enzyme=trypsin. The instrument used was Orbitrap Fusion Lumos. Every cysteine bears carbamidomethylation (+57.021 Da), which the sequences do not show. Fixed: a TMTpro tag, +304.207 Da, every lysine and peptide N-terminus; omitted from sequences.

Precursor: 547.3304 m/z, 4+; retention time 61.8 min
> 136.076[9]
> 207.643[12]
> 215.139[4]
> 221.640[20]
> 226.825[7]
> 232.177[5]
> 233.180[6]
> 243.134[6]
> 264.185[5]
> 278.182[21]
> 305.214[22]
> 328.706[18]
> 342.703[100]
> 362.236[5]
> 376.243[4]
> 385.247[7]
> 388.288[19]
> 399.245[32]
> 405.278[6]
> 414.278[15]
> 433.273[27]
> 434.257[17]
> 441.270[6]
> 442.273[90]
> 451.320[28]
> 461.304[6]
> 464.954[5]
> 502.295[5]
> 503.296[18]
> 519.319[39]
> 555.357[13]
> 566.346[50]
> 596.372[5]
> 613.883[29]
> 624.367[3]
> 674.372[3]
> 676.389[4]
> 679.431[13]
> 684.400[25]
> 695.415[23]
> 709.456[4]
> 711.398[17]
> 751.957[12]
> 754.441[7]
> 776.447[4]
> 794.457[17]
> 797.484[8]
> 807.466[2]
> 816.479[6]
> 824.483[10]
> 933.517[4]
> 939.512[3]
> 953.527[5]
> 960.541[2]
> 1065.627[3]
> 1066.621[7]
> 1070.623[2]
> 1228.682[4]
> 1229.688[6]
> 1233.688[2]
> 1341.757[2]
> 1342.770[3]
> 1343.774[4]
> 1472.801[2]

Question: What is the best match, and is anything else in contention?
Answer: HLELYKDIDK (confidence 0.99)

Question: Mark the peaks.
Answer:
b3^2 342.703
b1 442.273
y2 566.346
b4^2 399.245
y5^2 613.883
y1 451.320
b3 684.400
y6^2 695.415
tag ion 305.214
b2^2 278.182
b1^2 221.640
b7^3 503.296
y4 794.457
internal YKD 711.398
a1 414.278
b2 555.357
y3 679.431
y7^2 751.957
internal LYKD 824.483
Y immonium 136.076
b4 797.484
b7^2 754.441
y8^2 816.479
internal LE 243.134
internal YK 596.372
b6^3 464.954
internal LE-CO 215.139
internal LYK 709.456
y4-H2O 776.447
b5 960.541
y8-H2O^2 807.466